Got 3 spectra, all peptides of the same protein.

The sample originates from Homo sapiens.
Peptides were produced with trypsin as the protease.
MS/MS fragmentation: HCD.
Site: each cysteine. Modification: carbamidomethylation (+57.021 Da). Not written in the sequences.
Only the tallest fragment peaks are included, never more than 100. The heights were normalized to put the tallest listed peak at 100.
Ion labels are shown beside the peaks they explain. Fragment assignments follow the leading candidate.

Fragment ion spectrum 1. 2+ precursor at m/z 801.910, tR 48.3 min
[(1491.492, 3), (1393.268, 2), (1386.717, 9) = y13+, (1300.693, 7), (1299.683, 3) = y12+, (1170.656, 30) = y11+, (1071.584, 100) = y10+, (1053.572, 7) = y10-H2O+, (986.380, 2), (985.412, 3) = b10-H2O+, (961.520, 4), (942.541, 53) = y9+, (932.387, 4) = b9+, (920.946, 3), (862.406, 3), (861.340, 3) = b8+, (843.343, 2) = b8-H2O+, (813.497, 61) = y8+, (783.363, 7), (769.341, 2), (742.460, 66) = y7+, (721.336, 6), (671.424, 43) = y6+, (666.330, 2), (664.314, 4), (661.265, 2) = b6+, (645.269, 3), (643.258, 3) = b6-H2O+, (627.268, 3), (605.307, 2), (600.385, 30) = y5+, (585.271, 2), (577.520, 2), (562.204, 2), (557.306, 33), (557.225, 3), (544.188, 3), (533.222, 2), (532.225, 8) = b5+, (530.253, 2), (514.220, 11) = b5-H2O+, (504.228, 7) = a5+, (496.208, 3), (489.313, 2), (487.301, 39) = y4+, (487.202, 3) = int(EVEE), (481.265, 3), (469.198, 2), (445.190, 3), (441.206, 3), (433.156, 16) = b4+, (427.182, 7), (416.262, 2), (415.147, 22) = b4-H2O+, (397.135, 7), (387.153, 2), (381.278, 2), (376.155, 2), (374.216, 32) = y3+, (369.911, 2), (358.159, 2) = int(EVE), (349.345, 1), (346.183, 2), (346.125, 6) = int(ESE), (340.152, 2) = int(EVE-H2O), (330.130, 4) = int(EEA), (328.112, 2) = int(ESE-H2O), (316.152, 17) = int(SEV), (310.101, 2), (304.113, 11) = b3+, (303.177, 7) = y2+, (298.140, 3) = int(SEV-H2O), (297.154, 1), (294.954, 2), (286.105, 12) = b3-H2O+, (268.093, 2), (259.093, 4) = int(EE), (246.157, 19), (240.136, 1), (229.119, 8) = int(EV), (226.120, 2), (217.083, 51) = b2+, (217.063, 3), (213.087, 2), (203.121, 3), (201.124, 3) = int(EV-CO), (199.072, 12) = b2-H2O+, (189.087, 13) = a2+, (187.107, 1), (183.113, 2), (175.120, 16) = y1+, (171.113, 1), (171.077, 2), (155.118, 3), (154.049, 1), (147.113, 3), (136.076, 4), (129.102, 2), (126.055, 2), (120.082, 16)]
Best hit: SESEVEEAAAIIAQR (99%)

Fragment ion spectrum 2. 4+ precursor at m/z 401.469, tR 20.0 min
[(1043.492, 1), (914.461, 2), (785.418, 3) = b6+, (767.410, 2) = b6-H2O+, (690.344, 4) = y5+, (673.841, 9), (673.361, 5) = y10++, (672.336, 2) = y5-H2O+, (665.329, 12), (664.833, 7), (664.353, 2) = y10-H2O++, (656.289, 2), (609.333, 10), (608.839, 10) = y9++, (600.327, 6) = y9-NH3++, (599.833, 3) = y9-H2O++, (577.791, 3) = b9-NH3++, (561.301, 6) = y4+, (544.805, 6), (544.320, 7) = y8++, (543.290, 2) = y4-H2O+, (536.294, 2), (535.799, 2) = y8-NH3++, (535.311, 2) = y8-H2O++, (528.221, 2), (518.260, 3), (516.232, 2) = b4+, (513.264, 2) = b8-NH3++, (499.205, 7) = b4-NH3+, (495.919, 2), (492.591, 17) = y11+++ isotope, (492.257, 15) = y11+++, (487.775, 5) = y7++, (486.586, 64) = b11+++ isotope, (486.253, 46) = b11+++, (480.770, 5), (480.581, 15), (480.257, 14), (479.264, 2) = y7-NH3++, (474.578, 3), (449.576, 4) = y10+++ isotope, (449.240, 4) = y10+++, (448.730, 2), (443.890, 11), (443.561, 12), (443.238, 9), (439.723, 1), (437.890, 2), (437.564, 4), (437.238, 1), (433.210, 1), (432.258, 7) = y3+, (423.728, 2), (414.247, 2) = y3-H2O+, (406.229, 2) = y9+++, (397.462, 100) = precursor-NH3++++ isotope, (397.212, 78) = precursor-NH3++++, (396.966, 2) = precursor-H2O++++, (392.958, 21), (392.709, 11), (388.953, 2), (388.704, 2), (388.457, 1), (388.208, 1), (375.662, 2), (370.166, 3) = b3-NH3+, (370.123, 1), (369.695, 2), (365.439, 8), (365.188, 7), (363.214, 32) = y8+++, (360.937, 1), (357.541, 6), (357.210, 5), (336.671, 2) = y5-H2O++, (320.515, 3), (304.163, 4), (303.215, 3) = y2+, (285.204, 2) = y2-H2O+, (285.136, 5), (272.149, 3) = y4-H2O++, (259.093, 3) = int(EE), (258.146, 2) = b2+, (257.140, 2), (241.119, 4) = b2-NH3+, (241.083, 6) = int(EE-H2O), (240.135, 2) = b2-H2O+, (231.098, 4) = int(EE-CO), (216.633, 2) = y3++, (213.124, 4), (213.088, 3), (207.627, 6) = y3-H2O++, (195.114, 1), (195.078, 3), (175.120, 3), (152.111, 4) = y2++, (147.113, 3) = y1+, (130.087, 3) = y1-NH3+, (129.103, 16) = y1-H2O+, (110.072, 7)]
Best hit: KEEELRKEEERK (99%)

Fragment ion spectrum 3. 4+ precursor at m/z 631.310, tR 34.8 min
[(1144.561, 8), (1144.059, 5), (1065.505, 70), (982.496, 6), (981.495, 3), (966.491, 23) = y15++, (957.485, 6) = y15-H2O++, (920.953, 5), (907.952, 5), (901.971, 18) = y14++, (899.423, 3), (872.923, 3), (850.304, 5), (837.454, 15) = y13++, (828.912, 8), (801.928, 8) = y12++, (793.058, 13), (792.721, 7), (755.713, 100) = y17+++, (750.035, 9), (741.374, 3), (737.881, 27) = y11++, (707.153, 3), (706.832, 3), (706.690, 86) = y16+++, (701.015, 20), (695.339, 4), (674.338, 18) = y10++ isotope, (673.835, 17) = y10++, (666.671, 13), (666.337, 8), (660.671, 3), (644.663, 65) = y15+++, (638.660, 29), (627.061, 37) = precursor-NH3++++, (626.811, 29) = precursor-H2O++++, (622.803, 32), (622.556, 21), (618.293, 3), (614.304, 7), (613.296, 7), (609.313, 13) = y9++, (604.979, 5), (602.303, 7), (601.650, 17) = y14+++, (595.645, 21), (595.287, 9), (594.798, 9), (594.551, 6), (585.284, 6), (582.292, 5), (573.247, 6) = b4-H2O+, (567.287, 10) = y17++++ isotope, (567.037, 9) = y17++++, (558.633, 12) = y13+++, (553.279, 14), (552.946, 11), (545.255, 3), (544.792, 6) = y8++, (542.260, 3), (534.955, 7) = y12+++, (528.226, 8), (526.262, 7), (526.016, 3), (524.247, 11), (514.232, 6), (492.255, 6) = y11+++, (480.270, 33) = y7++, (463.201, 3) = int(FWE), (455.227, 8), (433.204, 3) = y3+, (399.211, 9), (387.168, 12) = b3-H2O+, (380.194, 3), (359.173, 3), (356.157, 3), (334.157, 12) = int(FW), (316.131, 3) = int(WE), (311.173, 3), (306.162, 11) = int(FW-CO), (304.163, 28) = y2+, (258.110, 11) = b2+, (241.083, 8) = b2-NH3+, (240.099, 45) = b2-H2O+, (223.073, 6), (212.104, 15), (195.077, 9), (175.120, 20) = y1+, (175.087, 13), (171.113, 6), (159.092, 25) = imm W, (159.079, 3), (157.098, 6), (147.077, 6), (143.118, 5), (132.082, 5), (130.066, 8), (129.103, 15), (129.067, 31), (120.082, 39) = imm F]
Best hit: EQFWEQ(+0.98)AKKEEELRKEEER (90%)

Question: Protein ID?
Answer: Drebrin (DBN1, Q16643).

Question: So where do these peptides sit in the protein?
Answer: EQFWEQAKKEEELRKEEER (178-196), KEEELRKEEERK (186-197), SESEVEEAAAIIAQR (272-286).

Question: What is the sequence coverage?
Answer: 35/649 residues (5%).